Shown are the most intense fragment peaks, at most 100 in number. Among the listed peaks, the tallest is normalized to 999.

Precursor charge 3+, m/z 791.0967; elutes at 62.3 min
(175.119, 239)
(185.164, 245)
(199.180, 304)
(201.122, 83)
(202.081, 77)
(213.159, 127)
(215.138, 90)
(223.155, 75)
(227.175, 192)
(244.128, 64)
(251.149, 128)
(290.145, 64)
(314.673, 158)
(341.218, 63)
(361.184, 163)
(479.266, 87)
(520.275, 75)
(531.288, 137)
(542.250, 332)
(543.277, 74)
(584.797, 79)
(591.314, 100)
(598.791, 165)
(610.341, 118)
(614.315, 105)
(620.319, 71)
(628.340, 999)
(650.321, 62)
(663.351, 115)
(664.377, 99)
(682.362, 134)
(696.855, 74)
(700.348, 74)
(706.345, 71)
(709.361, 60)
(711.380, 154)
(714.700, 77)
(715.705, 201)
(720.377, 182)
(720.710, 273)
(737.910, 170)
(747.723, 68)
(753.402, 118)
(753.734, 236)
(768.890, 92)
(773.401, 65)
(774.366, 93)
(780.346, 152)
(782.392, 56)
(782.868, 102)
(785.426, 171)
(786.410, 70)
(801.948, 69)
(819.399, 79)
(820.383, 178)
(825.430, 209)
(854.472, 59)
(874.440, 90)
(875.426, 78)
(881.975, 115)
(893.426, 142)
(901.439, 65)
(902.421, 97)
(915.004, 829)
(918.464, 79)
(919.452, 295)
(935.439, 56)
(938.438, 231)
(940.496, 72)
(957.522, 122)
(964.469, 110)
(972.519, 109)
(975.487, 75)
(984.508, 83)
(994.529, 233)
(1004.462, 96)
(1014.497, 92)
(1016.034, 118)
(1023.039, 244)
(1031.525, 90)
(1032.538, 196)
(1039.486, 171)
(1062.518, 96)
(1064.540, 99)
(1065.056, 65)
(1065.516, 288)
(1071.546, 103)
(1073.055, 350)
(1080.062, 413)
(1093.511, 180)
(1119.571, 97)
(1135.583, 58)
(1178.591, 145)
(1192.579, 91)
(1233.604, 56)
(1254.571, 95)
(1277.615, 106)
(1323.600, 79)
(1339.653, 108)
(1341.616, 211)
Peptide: LINSDPEKFGTIVPFTSRPPR - 0.90
Calculated monoisotopic mass: 2370.2696 Da | Precursor error: -0.6 ppm | Share of listed intensity explained: 25% | Cleavages seen: 9 of 20 | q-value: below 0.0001 | Precursor neutral mass: 2370.268 Da
Annotation: [(175.119, "y1+"), (199.180, "a2+"), (227.175, "b2+"), (341.218, "b3+"), (479.266, "y8++"), (543.277, "b5+"), (664.377, "y12++"), (715.705, "y19+++"), (737.910, "y13++"), (753.402, "y20+++"), (753.734, "y20+++ isotope"), (785.426, "precursor-NH3+++"), (915.004, "y16++"), (940.496, "y8-NH3+"), (957.522, "y8+"), (972.519, "y17++"), (1016.034, "y18++"), (1064.540, "y19-NH3++"), (1073.055, "y19++")]
Likely also present: HLHTLDHNDIITALC(cam)FSPNR/3 at m/z 792.06, with b2+ 251.149, y6+ 780.346, y7+ 893.426, y8+ 964.469, y9+ 1065.516, y10+ 1178.591

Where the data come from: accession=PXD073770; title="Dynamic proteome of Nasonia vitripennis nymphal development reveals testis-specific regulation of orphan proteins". The biological material was derived from Nasonia vitripennis. Proteins were digested with trypsin. The spectra were recorded on Q Exactive HF.